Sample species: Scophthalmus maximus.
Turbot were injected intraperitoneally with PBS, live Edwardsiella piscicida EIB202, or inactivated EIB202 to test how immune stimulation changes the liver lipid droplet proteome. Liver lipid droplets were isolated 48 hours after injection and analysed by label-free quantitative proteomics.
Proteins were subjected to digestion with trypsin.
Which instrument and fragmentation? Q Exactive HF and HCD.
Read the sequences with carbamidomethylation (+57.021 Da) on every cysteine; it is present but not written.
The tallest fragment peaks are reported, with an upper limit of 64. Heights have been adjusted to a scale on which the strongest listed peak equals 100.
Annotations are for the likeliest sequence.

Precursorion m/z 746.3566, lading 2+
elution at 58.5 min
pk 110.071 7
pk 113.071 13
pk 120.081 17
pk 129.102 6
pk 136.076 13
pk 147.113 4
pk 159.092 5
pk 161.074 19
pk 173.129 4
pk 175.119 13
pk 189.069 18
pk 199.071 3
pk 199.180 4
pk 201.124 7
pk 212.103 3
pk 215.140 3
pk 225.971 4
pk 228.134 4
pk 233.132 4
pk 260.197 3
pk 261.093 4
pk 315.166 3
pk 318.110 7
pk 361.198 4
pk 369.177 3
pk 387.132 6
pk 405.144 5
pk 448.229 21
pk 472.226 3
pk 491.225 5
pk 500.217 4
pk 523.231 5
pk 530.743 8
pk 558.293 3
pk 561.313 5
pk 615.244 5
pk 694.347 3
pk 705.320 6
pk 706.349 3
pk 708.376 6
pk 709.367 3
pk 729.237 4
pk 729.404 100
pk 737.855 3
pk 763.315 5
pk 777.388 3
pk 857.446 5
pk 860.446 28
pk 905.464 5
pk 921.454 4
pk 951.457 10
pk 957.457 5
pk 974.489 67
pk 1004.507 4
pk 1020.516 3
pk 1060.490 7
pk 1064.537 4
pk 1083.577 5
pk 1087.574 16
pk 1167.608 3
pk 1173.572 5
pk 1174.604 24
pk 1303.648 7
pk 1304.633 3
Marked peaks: y1 175.119; y2 361.198; y3 448.229; y4 561.313; y6 729.404; y7 860.446; y8 974.489; y9 1087.574; y10 1174.604; y11 1303.648; b2 189.069; b3 318.110; b4 405.144; b7 763.315; y8-NH3 957.457; b4-H2O 387.132; b5-H2O 500.217; b6-NH3 615.244; a2 161.074; internal-SL-CO 173.129; internal-SL 201.124; internal-LN 228.134; internal-SLN 315.166; imm(W) 159.092
Peptide: GMESLNMPAISWR - 0.99
Molecular formula: C64H102N18O19S2 | Monoisotopic mass: 1490.7010 Da | Error: -1.6 ppm | Intensity explained: 66% | Cleavages seen: 10 of 12 | Measured neutral mass: 1490.699 Da | Order taken from the database: G1-M2, P8-A9